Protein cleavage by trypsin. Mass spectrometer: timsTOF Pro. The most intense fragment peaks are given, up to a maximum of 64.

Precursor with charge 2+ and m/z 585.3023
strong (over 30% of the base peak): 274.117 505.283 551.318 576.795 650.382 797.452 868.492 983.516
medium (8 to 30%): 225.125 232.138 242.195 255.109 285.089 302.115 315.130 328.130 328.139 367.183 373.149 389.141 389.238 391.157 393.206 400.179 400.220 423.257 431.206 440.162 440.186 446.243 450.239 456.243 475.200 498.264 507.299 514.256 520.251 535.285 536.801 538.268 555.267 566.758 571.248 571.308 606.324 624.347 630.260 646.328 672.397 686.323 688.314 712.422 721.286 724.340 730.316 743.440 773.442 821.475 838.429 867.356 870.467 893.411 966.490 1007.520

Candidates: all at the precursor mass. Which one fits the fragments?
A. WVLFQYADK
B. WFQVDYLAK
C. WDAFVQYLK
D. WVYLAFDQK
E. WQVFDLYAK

Final answer: C, WDAFVQYLK. Series b and y, matched ions: 1 for A, 1 for B, 8 for C, 1 for D and 1 for E.

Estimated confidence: 0.99
Labelled peaks: {"274.117": "a2", "302.115": "b2", "373.149": "b3", "423.257": "y3", "538.268": "internal-FVQY", "551.318": "y4", "576.795": "prec-17^2", "650.382": "y5", "730.316": "b6-17", "797.452": "y6", "868.492": "y7", "966.490": "y8-17", "983.516": "y8"}